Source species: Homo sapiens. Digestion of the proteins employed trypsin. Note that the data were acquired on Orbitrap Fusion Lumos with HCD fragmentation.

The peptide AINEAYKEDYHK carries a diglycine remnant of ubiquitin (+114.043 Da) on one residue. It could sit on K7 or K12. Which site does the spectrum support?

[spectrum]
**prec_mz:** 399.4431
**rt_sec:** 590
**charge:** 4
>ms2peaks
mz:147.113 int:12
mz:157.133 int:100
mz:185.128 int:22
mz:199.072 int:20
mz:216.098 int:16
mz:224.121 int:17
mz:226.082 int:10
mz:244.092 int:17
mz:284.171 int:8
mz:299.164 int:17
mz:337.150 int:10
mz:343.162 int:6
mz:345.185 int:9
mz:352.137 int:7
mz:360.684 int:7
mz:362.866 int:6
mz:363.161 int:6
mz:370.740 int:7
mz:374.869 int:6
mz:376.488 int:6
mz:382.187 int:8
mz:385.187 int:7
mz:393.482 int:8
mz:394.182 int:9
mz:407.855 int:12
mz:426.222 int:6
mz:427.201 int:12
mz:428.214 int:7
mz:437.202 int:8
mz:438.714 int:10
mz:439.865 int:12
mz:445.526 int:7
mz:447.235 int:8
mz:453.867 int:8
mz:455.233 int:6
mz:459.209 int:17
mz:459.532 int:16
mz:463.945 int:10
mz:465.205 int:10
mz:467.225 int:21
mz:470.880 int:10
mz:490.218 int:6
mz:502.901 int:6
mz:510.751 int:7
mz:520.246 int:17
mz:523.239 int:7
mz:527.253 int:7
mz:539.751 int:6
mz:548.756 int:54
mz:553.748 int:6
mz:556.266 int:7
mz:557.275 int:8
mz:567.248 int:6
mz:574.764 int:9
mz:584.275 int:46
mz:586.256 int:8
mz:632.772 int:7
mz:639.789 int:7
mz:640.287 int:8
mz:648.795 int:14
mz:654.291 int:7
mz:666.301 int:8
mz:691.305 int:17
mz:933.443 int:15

It sits on K7: AINEAYK[GG]EDYHK. y1 at 147.113, y3^2+ at 224.121 and y5 at 691.305 will fit K7 but will not fit K12.

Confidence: 0.99
Fragment matches: 147.113 = y1, 284.171 = y2, 447.235 = y3, 224.121 = y3^2+, 691.305 = y5, 933.443 = y6, 467.225 = y6^2+, 548.756 = y7^2+, 584.275 = y8^2+, 648.795 = y9^2+, 470.880 = y10^3+, 185.128 = b2, 428.214 = b4, 574.764 = b9^2+, 337.150 = y5-18^2+, 539.751 = y7-18^2+, 639.789 = y9-18^2+, 640.287 = y9-17^2+, 157.133 = a2, 216.098 = internal-NE-28, 226.082 = internal-NE-18, 244.092 = internal-NE